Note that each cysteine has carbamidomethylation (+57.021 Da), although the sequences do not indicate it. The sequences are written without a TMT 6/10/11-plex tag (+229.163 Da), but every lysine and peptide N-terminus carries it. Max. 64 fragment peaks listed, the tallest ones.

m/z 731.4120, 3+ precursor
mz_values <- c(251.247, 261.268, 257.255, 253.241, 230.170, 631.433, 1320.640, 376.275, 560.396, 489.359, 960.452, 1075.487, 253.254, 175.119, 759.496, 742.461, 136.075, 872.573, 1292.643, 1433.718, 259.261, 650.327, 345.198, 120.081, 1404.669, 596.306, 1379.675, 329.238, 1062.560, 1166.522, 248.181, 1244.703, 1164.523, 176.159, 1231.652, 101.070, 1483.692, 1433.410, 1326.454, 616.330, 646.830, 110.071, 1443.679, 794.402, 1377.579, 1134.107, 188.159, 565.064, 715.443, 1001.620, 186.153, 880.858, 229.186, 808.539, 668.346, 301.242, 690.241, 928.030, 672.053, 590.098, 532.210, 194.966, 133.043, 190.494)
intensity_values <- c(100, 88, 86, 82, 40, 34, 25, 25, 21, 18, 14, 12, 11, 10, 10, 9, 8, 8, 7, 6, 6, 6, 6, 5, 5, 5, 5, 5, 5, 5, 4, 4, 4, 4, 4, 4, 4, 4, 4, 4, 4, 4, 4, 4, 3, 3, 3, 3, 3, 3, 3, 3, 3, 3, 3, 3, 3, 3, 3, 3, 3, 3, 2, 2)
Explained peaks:
230.170,whole tag
631.433,y4
1320.640,b7
376.275,y1
560.396,y3
489.359,y2
759.496,y5
742.461,y5-NH3
872.573,y6
1433.718,b8
345.198,b1
596.306,b6++
1062.560,b5
1244.703,y9
101.070,imm Q
1001.620,y7
Peptide call: DKMDNEELQAALK
ID confidence: firm
Modifications: only the fixed ones; Calculated mass: 2191.2127 Da; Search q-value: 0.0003; Residues whose order the peaks leave open: K2-D4

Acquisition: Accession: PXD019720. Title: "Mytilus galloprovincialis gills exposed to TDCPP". The sample was prepared from Mytilus galloprovincialis. Sample conditions: run type: fraction series; material: gills; mixed conditions: control, solvent control (acetone) and TDCPP 10 µg/L at 7 and 28 days; extract: high pH reversed-phase peptide fraction; fraction: fraction 4. Protein cleavage by trypsin. Spectra from LTQ Orbitrap Elite.